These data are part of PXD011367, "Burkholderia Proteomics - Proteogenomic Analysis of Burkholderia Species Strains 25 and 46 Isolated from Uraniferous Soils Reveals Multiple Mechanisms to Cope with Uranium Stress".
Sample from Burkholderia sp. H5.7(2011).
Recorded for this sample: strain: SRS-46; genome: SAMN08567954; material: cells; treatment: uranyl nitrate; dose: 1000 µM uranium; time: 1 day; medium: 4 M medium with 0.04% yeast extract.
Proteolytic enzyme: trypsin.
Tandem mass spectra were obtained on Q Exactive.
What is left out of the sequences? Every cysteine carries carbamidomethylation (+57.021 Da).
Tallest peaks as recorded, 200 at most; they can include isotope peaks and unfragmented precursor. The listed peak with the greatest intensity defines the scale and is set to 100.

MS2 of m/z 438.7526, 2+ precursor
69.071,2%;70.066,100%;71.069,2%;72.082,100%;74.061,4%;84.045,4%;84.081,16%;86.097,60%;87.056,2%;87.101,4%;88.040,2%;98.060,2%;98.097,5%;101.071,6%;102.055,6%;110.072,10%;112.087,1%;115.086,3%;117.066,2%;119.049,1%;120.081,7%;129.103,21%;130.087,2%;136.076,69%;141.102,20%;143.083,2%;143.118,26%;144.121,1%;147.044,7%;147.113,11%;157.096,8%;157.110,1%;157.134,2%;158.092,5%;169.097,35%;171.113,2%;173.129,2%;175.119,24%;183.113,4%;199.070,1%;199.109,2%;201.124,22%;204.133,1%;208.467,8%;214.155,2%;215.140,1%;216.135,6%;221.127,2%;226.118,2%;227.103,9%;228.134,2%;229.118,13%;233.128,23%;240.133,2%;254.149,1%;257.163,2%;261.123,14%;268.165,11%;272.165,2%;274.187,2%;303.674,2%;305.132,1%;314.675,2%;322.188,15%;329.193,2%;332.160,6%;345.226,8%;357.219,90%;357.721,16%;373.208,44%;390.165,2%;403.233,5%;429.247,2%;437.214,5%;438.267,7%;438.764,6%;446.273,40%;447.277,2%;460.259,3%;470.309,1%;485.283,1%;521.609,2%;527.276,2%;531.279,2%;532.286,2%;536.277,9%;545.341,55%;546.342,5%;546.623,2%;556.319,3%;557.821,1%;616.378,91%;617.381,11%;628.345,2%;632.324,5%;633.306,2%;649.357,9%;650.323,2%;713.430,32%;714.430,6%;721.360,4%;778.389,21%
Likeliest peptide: YPAVTAVR (0.99)
Modifications: none | Elemental formula: C40H65N11O11 | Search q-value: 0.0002 | Measured neutral mass: 875.491 Da | Stretches of unproven order: none
Marked peaks: imm(P) 70.066; imm(P) isotope 71.069; imm(V) 72.082; imm(T) 74.061; imm(R-17) 112.087; imm(Y) 136.076; int(PA-28) 141.102; int(AV-28) 143.118; int(AV-28) isotope 144.121; y1-18 157.110; y1-17 158.092; int(PA) 169.097; int(AV) 171.113; int(VT-28) 173.129; y1 175.119; int(VT-18) 183.113; int(VT) 201.124; a2 233.128; y2-17 257.163; b2 261.123; int(PAV) 268.165; y2 274.187; b3 332.160; y3 345.226; y7^2 357.219; y7^2 isotope 357.721; y4-17 429.247; y4 446.273; y4 isotope 447.277; y5 545.341; y5 isotope 546.342; y6 616.378; y6 isotope 617.381; y7 713.430; y7 isotope 714.430